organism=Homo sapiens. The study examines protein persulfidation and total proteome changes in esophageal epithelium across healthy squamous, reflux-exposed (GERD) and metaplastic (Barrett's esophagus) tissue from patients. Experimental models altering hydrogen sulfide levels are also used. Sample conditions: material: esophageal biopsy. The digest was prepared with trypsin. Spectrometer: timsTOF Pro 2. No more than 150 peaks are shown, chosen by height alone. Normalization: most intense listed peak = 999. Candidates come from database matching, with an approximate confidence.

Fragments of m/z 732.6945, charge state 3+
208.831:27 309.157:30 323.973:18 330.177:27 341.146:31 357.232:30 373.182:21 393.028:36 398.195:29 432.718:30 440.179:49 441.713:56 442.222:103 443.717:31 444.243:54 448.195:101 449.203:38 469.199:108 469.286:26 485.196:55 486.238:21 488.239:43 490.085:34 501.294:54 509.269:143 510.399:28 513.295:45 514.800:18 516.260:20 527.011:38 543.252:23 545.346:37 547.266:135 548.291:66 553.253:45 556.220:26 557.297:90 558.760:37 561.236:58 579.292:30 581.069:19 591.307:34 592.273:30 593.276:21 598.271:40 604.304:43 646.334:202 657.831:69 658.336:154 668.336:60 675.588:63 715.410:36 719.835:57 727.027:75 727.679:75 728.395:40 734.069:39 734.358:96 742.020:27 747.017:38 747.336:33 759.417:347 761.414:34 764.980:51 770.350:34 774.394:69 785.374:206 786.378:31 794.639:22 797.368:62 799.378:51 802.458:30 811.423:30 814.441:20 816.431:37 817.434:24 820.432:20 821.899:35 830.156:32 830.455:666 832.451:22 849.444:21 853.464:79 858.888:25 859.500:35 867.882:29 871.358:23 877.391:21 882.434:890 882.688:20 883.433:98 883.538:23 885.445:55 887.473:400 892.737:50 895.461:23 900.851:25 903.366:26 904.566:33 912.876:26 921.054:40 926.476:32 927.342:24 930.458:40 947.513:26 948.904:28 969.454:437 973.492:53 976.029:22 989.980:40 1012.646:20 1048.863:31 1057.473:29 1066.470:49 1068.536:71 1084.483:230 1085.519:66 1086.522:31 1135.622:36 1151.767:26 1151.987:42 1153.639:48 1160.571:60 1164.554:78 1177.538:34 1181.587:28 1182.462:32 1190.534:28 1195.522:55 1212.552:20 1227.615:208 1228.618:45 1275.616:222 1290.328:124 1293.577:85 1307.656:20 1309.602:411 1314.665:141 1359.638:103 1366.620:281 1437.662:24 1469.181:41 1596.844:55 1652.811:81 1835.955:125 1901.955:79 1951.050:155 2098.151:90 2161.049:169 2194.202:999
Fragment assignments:
* 341.15 = PQD internal
* 432.72 = y8-H2O 2+
* 441.71 = y8 2+
* 444.24 = b8 2+
* 448.20 = b3
* 509.27 = y5
* 547.27 = b4
* 548.29 = b10-NH3 2+
* 598.27 = y11-NH3 2+
* 646.33 = b5
* 657.83 = b12 2+
* 727.03 = precursor-NH3 3+
* 759.42 = b6
* 785.37 = y7
* 786.38 = y7 iso1
* 802.46 = a7
* 830.46 = b7
* 882.43 = y8
* 883.43 = y8 iso1
* 887.47 = b8
* 969.45 = y9
* 1066.47 = y10-H2O
* 1084.48 = y10
* 1195.52 = y11-NH3
* 1212.55 = y11
* 1227.62 = b11
* 1228.62 = b11 iso1
* 1309.60 = y12
* 1314.67 = b12
* 1366.62 = y13
* 1437.66 = y14
Matches:
* YFHVVIAGPQDSPFEGGTFK	high, 99%
Modified residues: none
Molecular formula: C104H146N24O29
Error: -3.2 ppm
Protein match: Ubiquitin-conjugating enzyme E2 N (UBE2N, P61088)
Species: Homo sapiens